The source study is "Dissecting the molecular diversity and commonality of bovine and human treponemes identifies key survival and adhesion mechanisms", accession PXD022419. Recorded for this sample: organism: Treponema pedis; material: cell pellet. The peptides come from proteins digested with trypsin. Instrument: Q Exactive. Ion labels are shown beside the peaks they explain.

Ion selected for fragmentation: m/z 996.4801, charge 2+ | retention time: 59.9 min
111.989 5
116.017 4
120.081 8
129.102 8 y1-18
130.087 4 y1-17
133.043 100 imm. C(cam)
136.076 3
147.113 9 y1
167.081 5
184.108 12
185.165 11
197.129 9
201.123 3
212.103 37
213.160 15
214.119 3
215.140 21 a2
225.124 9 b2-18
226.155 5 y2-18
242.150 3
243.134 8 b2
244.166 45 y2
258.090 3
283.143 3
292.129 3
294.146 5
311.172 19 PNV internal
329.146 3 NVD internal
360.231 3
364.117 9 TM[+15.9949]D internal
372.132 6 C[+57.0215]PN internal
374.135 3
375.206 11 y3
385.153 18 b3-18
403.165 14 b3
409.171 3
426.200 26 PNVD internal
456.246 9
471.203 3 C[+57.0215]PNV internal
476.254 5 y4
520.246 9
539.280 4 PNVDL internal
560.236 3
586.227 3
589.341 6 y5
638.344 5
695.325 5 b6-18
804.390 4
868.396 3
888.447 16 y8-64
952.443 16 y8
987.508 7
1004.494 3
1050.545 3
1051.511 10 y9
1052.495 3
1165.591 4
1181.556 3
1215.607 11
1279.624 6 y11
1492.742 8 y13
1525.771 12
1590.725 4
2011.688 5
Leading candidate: ELC[+57.0215]PNVDLVTM[+15.9949]DITMPK (prob. 0.99)
Calculated monoisotopic mass: 1990.9414 Da; Mass error: +2.1 ppm; Bonds covered: 11 of 16; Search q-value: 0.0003; Measured neutral mass: 1990.946 Da; Order not shown by the fragments: E1-L2, N5-V6, D7-L8, T10-D12